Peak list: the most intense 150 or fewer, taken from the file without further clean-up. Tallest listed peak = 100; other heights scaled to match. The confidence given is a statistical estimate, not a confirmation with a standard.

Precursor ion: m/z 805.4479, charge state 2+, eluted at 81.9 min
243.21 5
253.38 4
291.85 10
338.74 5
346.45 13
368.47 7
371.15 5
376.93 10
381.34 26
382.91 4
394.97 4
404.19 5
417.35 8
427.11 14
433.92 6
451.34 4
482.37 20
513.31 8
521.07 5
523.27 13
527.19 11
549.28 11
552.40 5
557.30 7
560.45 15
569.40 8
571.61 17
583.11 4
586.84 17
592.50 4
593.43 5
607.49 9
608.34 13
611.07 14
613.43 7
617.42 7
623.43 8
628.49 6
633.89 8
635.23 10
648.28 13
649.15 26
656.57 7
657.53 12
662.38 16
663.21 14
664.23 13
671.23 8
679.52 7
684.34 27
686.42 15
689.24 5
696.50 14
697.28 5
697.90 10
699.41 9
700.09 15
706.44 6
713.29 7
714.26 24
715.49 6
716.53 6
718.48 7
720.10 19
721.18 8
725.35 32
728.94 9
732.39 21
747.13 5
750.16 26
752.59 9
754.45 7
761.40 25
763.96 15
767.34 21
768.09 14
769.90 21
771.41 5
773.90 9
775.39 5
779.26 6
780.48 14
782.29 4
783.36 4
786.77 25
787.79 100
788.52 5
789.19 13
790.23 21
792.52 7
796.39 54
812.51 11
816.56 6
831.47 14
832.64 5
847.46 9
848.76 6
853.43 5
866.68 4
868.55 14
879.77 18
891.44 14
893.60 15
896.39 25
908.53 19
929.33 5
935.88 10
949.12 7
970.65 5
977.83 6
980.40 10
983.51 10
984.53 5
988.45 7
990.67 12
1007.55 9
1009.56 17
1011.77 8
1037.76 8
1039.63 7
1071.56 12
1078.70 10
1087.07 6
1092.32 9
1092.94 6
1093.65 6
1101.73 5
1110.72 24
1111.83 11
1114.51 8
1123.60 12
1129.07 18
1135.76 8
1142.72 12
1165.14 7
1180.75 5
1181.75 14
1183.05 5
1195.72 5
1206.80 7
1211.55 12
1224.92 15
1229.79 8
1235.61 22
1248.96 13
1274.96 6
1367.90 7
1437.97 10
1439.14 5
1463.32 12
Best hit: GISQTNLITTVTPEK(+8.01)
ID confidence: secure, 99%
Not ruled out: none
Modifications: a heavy SILAC label on K15; Error: -0.1 ppm; Bonds covered: 5 of 14; Precursor neutral mass: 1608.881 Da; Residues whose order the peaks leave open: G1-T5, I8-V11, P13-K15
Peaks accounted for: y3 = 381.34 | y4 = 482.37 | y8 = 896.39 | y9 = 1009.56 | y10 = 1123.60 | b7 = 714.26 | b12 = 1229.79 | y11-H2O = 1206.80 | b11-H2O = 1110.72 | precursor-H2O(2+) = 796.39 | b11-H2O+i = 1111.83

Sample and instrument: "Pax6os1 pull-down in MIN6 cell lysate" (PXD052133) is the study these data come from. Species sampled: Mus musculus. Conditions of this sample: strain: MIN6; material: cell lysate; treatment: RNA pull-down; bait: Pax6os1 (heavy) mixed with Slc16a1 3' UTR control (light). enzyme=trypsin. Peptides were fragmented with CID and the spectra were recorded on Orbitrap Fusion. The fragment scans are low resolution (about ±0.5 m/z).